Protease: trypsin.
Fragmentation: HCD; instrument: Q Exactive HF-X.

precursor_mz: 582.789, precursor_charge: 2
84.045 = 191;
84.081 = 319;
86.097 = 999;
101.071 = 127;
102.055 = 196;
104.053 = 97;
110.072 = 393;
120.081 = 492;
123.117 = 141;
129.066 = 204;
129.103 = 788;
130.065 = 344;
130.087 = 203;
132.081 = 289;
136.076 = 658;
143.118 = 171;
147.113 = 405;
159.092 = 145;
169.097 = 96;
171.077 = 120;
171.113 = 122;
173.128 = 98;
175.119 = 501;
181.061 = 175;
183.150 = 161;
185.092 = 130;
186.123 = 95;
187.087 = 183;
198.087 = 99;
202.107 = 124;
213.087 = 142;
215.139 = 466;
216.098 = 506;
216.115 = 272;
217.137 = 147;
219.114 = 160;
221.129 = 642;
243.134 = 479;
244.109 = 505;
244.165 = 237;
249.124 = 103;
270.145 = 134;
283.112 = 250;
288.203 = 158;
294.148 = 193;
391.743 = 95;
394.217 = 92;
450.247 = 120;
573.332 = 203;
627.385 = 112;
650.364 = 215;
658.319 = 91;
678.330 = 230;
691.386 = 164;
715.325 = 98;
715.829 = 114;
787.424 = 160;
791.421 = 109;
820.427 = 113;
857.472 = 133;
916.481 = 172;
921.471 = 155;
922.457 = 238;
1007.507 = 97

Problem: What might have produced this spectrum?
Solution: {"GWTEGVQLM(ox)K": 0.99}

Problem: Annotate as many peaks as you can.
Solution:
84.045 → imm. E-H2O
84.081 → imm. K-NH3
86.097 → imm. L/I
101.071 → imm. Q
102.055 → imm. E
104.053 → imm. M
129.103 → y1-H2O
130.087 → y1-NH3
147.113 → y1
159.092 → imm. W
216.115 → a2
244.109 → b2
294.148 → y2
627.385 → y6-CH4SO
691.386 → y6
820.427 → y7
857.472 → y8-CH4SO
921.471 → y8